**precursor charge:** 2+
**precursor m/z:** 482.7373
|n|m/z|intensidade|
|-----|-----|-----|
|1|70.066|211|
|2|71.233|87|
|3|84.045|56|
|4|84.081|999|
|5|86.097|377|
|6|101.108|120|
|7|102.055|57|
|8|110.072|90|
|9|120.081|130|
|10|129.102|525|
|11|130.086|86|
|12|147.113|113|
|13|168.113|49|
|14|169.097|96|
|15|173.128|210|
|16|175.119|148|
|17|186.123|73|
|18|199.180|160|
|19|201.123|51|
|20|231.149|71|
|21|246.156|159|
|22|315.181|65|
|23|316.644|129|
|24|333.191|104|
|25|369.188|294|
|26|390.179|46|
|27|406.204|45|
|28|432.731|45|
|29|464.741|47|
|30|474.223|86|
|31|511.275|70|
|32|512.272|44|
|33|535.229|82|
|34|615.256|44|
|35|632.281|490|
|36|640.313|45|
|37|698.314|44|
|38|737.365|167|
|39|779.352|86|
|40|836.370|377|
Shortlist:
#1 KGFPC[Carbamidomethyl]EAR, 0.99
Mods: carbamidomethylation on C5 | Molecular formula: C41H65N13O12S | Calculated monoisotopic mass: 963.4596 Da | Backbone bonds with an ion: 6 of 7 | Species: Homo sapiens | Measured neutral mass: 963.460 Da | Residues whose order the peaks leave open: C5-E6
Matched peaks: {"P immonium": 70.066, "E-H2O immonium": 84.045, "K-NH3 immonium": 84.081, "a1": 101.108, "E immonium": 102.055, "F immonium": 120.081, "b2-H2O": 168.113, "b2-NH3": 169.097, "y1": 175.119, "b2": 186.123, "y2": 246.156, "b3-H2O": 315.181, "y5(2+)": 316.644, "b3": 333.191, "y6(2+)": 390.179, "prec-NH3(2+)": 474.223, "y4": 535.229, "y5-NH3": 615.256, "y5": 632.281, "y6": 779.352, "y7": 836.370}

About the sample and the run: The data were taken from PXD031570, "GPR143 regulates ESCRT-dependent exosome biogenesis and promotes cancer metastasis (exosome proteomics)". The material is from Homo sapiens. The instrument was Q Exactive.